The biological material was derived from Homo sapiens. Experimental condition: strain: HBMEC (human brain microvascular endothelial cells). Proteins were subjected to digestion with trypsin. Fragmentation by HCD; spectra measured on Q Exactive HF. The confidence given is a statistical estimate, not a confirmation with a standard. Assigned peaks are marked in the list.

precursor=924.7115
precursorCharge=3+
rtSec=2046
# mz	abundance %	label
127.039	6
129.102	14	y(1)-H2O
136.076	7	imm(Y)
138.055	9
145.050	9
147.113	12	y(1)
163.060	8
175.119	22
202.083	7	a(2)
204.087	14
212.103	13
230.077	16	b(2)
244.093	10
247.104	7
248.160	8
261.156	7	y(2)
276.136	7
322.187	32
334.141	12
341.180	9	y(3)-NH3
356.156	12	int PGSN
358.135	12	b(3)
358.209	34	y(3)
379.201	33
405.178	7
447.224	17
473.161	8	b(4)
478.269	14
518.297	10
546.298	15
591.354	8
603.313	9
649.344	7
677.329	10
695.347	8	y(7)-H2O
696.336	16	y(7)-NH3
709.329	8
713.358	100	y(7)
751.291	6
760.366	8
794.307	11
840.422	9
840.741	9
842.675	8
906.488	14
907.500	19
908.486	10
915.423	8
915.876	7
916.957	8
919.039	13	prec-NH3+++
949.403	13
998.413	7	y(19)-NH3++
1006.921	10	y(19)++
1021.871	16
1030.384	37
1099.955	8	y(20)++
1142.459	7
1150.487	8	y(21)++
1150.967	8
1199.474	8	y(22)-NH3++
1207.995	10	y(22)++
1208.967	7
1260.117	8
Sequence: NDQDTWDYTNPNLSGQGDPGSNPNK, carrying a potassium ion in place of a proton (+37.956 Da) at an undetermined site (confidence 40%) or another sequence or form (confidence 60%)
Observed mass: 2771.113 Da